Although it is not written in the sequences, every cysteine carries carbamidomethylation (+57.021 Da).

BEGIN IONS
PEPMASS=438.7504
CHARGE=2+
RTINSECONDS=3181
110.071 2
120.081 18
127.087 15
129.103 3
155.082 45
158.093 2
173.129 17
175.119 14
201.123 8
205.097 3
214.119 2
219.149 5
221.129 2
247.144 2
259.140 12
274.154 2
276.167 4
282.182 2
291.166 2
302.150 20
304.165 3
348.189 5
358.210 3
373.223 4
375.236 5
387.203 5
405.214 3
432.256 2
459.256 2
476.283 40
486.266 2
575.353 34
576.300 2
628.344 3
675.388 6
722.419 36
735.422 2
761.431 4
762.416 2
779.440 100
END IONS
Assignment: PGFVTVTR (prob. 0.99)
Modified residues: none
Theoretical neutral mass: 875.4865 Da
Intensity explained: 91%
Cleavages seen: 7 of 7
From protein: Mucin-5B (MUC5B, Q9HC84)
Location: 5463-5470
Species: Homo sapiens
Residues whose order the peaks leave open: none
Identified fragments:
- 120.081: immonium F
- 127.087: a2
- 155.082: b2
- 158.093: y1-NH3
- 173.129: int VT-CO
- 175.119: y1
- 201.123: int VT
- 205.097: int GF
- 219.149: int FV-CO
- 247.144: int FV
- 259.140: y2-NH3
- 274.154: a3
- 276.167: y2
- 302.150: b3
- 304.165: int GFV
- 348.189: int FVT
- 358.210: y3-NH3
- 375.236: y3
- 405.214: int GFVT
- 459.256: y4-NH3
- 476.283: y4
- 575.353: y5
- 722.419: y6
- 761.431: y7-H2O
- 762.416: y7-NH3
- 779.440: y7

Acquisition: Biological source: Homo sapiens. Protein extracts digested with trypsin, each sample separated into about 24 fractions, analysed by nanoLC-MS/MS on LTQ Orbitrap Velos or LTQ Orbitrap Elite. Peptides were generated by digestion with trypsin. Fragmentation was done with HCD.